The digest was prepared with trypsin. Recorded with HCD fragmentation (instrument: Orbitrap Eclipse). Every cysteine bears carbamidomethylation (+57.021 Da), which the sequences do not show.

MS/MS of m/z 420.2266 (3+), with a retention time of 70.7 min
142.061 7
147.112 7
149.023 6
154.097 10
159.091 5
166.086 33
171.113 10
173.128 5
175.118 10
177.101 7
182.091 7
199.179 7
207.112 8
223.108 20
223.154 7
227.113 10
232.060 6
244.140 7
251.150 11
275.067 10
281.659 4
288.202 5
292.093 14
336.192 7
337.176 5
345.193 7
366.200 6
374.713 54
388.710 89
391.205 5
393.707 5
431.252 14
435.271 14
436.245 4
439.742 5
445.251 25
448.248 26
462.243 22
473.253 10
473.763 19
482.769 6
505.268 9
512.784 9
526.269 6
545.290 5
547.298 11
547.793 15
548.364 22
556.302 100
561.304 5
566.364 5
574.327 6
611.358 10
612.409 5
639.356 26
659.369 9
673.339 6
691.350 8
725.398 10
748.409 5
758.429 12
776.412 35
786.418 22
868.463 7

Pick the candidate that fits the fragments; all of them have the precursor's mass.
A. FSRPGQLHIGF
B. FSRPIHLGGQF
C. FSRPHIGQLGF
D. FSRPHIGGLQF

Best fit: A
Matches (b and y ions) = 14 for A, 6 for B, 9 for C and 6 for D.

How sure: firm, 99%
Assignments: 166.086 (y1) | 207.112 (a2) | 223.108 (y2) | 336.192 (y3) | 337.176 (b6(2+)) | 391.205 (b3) | 462.243 (b8(2+)) | 473.253 (y4) | 512.784 (y9(2+)) | 545.290 (b5) | 547.298 (b10(2+)) | 547.793 (y10-NH3(2+)) | 556.302 (y10(2+)) | 673.339 (b6) | 758.429 (a7) | 786.418 (b7) | 868.463 (y8)